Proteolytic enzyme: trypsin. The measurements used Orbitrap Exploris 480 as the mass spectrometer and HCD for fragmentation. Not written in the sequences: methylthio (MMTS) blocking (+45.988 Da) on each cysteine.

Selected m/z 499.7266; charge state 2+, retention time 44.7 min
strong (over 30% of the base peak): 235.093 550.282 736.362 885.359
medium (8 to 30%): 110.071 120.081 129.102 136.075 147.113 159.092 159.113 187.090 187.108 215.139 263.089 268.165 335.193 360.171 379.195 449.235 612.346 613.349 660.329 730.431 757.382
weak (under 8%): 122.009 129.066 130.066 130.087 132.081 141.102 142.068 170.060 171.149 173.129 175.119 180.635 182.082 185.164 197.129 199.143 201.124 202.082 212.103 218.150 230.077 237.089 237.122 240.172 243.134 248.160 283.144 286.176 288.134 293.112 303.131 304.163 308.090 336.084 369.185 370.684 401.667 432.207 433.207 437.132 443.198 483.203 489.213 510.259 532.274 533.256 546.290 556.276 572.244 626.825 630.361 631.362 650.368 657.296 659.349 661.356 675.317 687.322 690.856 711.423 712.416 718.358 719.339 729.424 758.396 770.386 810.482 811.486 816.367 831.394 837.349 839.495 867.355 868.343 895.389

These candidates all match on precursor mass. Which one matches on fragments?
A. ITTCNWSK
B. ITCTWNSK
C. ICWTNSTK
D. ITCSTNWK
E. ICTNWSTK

The answer is ICWTNSTK, option C. The b and y ion matches total 3 for A, 3 for B, 8 for C, 3 for D and 6 for E.

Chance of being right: 0.99
Fragment annotation:
  147.11 y1
  248.16 y2
  335.19 y3
  449.24 y4
  550.28 y5
  736.36 y6
  885.36 y7
  263.09 b2
  129.10 y1-H2O
  130.09 y1-NH3
  432.21 y4-NH3
  532.27 y5-H2O
  533.26 y5-NH3
  718.36 y6-H2O
  719.34 y6-NH3
  360.17 y6-NH3++
  867.36 y7-H2O
  235.09 a2
  202.08 int NS
  288.13 int WT
  303.13 int TNS
  308.09 int CW-CO
  336.08 int CW
  437.13 int CWT
  159.09 W immonium